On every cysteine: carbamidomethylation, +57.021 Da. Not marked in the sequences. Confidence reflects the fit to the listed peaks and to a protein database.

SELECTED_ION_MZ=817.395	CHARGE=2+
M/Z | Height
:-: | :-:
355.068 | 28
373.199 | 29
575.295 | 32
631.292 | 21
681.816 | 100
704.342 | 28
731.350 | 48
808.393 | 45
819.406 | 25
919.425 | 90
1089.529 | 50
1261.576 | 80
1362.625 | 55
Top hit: ATVTGDGLSQEAK[Succinyl]EK
Chance of being right: 0.40
Neutral mass: 1632.775 Da
Ion assignments:
mz,ion
575.295,y4
704.342,y5
919.425,y7
1089.529,y9
1261.576,y11
631.292,y11(2+)
1362.625,y12
681.816,y12(2+)
731.350,y13(2+)

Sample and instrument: Proteins were digested with trypsin.